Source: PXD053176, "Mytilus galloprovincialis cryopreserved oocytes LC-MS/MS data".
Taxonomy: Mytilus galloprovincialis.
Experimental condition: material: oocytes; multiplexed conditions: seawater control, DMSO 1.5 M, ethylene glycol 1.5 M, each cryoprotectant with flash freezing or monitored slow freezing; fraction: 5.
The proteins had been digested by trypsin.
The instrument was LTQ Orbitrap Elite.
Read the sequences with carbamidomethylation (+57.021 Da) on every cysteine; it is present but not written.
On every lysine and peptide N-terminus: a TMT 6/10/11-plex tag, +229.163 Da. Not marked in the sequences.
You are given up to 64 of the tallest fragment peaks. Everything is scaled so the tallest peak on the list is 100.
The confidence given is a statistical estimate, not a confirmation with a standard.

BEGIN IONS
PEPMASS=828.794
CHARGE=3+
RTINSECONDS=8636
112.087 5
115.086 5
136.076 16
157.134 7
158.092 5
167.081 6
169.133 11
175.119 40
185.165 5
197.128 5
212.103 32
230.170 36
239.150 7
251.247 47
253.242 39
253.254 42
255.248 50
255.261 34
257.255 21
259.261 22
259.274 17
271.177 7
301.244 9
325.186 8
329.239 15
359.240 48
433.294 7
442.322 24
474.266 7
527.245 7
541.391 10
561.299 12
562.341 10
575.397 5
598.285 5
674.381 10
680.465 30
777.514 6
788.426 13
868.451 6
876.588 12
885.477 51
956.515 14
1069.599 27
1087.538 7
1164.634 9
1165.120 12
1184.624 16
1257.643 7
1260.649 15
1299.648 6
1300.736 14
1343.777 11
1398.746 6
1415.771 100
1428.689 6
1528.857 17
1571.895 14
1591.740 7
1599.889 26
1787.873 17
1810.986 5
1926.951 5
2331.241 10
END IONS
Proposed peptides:
  VIVRPVYEDDLAPNISDALR (secure, 99%)
Monoisotopic mass: 2483.3587 Da; Backbone bonds with an ion: 16 of 19; Species: Mytilus galloprovincialis; Precursor neutral mass: 2483.360 Da; Order taken from the database: P5-Y7, A18-L19
Fragment ions:
* 112.087 = immonium R-NH3
* 136.076 = immonium Y
* 158.092 = y1-NH3+
* 169.133 = int PV-CO
* 175.119 = y1+
* 197.128 = int PV
* 212.103 = int PN
* 230.170 = cleaved tag
* 271.177 = y2-NH3+
* 301.244 = a1+
* 325.186 = int PNI
* 329.239 = b1+
* 359.240 = y3+
* 442.322 = b2+
* 474.266 = y4+
* 527.245 = int PNISD
* 541.391 = b3+
* 561.299 = y5+
* 598.285 = int PNISDA
* 674.381 = y6+
* 680.465 = b4-NH3+
* 777.514 = b5-NH3+
* 788.426 = y7+
* 868.451 = y8-NH3+
* 876.588 = b6-NH3+
* 885.477 = y8+
* 956.515 = y9+
* 1069.599 = y10+
* 1184.624 = y11+
* 1299.648 = y12+
* 1300.736 = b9+
* 1398.746 = b10-NH3+
* 1415.771 = b10+
* 1428.689 = y13+
* 1528.857 = b11+
* 1571.895 = a12+
* 1599.889 = b12+
* 1787.873 = y16+
* 1810.986 = b14+
* 1926.951 = y17-NH3+